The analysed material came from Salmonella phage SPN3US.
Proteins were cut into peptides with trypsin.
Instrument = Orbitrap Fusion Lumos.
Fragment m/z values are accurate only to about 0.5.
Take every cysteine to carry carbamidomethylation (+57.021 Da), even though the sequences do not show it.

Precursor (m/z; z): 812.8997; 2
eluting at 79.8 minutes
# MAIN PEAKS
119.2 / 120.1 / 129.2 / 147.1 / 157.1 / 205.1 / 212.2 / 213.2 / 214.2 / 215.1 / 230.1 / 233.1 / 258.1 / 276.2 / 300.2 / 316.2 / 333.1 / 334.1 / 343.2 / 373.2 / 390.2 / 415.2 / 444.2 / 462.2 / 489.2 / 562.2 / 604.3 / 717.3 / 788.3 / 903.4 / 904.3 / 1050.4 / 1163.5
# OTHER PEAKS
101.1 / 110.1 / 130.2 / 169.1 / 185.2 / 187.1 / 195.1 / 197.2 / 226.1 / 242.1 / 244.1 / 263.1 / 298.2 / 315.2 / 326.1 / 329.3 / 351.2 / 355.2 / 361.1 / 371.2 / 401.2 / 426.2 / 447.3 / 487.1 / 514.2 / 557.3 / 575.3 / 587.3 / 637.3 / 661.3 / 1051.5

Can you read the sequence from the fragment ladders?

Precursor m/z 812.8997 at 2+ works out to 1623.785 Da neutral mass.

Take water plus a proton (19.018) as the start and read the y series from the C-terminus:
y1 147.1: +128.1 = K/Q
y2 276.2: +129.1 = E
y3 390.2: +114.0 = N
y4 489.2: +99.0 = V
y5 604.3: +115.1 = D
y6 717.3: +113.0 = L/I
y7 788.3: +71.0 = A
y8 903.4: +115.1 = D
y9 1050.4: +147.0 = F
y10 1163.5: +113.1 = L/I
Step from the final y ion to the whole peptide (MH+): 461.3 = residues left unassigned

From a start of one proton (1.007), the b ions read from the N-terminal end:
b2 233.1: +232.1 = perhaps M + T (order unknown)
b3 334.1: +101.0 = T
b4 462.2: +128.1 = K/Q
b5 575.3: +113.1 = L/I

So far the sequence reads [232.1]T(K/Q)LFDALDVNE(K/Q), with masses in place of the unread parts. Leu and Ile weigh the same, so both are written L.

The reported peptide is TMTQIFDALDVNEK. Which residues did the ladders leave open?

Gap 232.1 -> TM (232.088)
Whole peptide: calculated 1623.781 Da, measured 1623.785.

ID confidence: confident
Assignments:
y1 147.1
y2 276.2
y3 390.2
y4 489.2
y5 604.3
y6 717.3
y7 788.3
y8 903.4
y9 1050.4
y10 1163.5
b2 233.1
b3 334.1
b4 462.2
b5 575.3
y1-H2O 129.2
y2-H2O 258.1
b3-H2O 316.2
b4-H2O 444.2
b5-H2O 557.3
a2 205.1
y8 13C 904.3
y9 13C 1051.5